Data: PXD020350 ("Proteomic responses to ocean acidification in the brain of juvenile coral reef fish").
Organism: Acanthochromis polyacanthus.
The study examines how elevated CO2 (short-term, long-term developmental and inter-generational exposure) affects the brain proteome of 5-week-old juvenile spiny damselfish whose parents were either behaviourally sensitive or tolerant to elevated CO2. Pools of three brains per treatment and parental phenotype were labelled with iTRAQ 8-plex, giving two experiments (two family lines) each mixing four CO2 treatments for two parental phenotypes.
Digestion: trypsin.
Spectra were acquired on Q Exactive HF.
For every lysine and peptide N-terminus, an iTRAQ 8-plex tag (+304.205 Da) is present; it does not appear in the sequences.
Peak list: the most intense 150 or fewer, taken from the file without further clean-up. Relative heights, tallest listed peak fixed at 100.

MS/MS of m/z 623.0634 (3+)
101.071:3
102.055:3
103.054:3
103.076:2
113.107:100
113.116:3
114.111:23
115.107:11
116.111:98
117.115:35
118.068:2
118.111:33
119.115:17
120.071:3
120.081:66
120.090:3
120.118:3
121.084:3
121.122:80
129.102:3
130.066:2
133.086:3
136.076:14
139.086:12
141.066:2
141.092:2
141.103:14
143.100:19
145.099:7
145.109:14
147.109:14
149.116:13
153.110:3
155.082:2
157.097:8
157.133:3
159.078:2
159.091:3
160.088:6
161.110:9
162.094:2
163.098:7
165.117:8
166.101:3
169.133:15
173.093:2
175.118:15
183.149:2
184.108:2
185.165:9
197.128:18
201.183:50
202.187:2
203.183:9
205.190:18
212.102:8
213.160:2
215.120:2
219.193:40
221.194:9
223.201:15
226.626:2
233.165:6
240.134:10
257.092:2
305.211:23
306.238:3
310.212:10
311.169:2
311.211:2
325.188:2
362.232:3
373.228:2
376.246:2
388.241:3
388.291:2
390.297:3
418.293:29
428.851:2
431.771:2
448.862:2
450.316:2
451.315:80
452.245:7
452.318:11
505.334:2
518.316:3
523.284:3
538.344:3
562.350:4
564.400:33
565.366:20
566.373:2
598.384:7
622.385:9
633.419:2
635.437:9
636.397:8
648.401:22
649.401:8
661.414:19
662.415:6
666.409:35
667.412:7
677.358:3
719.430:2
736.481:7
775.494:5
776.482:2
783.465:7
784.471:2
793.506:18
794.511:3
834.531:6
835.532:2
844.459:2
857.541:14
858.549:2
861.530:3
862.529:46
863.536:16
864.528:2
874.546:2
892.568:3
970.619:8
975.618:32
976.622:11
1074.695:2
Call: LFTPVLVGTALK
Confidence: confident
PTMs: only the fixed ones | Theoretical neutral mass: 1866.1804 Da | Intensity explained: 57% | Source protein: Elongation factor G, mitochondrial (GFM1, A0A3Q1GI08) | Position in protein: 289-300 | Organism: Acanthochromis polyacanthus | Precursor neutral mass: 1866.168 Da | Stretches of unproven order: P4-V5
Peak identities:
ion	m/z
tag reporter	113.107
tag reporter	113.116
tag reporter	114.111
tag reporter	115.107
tag reporter	116.111
tag reporter	117.115
tag reporter	118.111
tag reporter	119.115
tag reporter	120.118
tag reporter	121.122
tag ion	305.211
PVL internal	310.212
a1	390.297
b1	418.293
y1	451.315
y1 13C	452.318
y2	564.400
b2	565.366
b2 13C	566.373
y3	635.437
b3-H2O	648.401
b3-H2O 13C	649.401
b3	666.409
b3 13C	667.412
y4	736.481
y5-H2O	775.494
y5-NH3	776.482
y5	793.506
y5 13C	794.511
a5	834.531
a5 13C	835.532
b5	862.529
b5 13C	863.536
y6	892.568
b6	975.618
b6 13C	976.622
b7	1074.695
Probable co-eluting peptide: LSGVPVLIFANK, charge 3, m/z 622.72; its peaks: b3 562.350, y3 636.397, b4 661.414, y4 783.465, b6 857.541, b7 970.619